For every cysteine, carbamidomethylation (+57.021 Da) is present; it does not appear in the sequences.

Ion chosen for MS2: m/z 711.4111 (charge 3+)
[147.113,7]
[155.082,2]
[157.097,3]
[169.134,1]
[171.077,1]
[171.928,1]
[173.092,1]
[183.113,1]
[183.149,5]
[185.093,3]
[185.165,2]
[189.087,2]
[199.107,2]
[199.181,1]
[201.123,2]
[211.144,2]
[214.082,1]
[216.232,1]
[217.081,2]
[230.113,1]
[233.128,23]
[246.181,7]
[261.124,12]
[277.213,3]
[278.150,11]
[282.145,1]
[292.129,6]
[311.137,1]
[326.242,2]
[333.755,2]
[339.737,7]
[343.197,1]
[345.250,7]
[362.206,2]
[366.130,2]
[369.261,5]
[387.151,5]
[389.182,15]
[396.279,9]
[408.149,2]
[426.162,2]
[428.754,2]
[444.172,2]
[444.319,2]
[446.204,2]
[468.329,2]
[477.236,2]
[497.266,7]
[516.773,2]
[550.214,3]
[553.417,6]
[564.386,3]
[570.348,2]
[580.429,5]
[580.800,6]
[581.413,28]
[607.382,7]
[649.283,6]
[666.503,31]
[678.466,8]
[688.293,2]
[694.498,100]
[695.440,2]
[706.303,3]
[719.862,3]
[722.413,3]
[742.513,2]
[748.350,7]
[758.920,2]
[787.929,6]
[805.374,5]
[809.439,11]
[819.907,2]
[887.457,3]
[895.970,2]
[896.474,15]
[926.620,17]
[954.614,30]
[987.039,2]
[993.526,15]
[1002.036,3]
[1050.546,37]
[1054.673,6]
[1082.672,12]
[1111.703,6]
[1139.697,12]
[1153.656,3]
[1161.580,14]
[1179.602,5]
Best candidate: LVRVLIPYQGPSSDYVVVK - 0.99
Chemical formula: C100H162N24O27
Calculated mass: 2131.2041 Da
Backbone bonds with an ion: 16 of 18
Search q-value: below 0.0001
Organism: Mus musculus
Neutral mass: 2131.211 Da
Interpreted peaks:
  147.113 y1
  155.082 internal GP
  157.097 internal PS-CO
  183.149 internal IP-CO
  185.093 internal PS
  185.165 a2
  211.144 internal IP
  233.128 internal PY-CO
  246.181 y2
  261.124 internal PY
  292.129 internal YQ
  326.242 internal VLI
  345.250 y3
  362.206 internal YVV
  366.130 internal SDY
  369.261 b3
  387.151 internal PSSD
  389.182 internal PYQ
  396.279 b7++
  444.319 y4
  446.204 internal PYQG
  468.329 b4
  477.236 internal DYVV
  497.266 y9++
  516.773 y10-H2O++
  550.214 internal PSSDY
  553.417 a5
  564.386 b5-NH3
  570.348 b10++
  580.800 y11-H2O++
  581.413 b5
  607.382 y5
  649.283 internal PSSDYV
  666.503 a6
  694.498 b6
  719.862 y13++
  722.413 y6
  809.439 y7
  896.474 y8
  926.620 a8
  954.614 b8
  993.526 y9
  1050.546 y10
  1054.673 a9
  1082.672 b9
  1111.703 a10
  1139.697 b10
  1161.580 y11-NH3

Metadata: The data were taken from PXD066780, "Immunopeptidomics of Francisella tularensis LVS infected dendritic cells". The peptides were analyzed without enzymatic digestion. MS used: Q Exactive.